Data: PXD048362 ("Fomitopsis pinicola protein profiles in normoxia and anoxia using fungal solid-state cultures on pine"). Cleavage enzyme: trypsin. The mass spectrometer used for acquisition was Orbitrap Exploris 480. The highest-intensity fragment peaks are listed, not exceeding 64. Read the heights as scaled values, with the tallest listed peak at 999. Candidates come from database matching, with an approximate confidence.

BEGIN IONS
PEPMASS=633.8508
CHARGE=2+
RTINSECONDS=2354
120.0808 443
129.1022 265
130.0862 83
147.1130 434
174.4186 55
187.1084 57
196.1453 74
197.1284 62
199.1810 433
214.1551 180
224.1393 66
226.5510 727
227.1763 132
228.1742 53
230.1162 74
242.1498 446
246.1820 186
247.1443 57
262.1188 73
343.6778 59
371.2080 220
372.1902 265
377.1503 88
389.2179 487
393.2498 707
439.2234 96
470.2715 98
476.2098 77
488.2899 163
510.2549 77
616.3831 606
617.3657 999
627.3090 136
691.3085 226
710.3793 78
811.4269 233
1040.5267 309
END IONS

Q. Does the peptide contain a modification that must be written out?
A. No.

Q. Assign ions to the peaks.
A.
129.1022 → y1-H2O
130.0862 → y1-NH3
147.1130 → y1
199.1810 → a2
227.1763 → b2
439.2234 → y3
510.2549 → y4
710.3793 → y6
811.4269 → y7
1040.5267 → y9

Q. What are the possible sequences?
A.
#1 LITQTSIAYEK (confident)

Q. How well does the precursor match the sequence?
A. The mass error is +0.3 ppm, as the calculated m/z is 633.8506.

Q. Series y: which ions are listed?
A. y1, y3, y4, y6, y7 and y9.

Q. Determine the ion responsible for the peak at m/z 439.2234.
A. The peak at m/z 439.2234 is y3: the last 3 residues (YEK), charge 1+.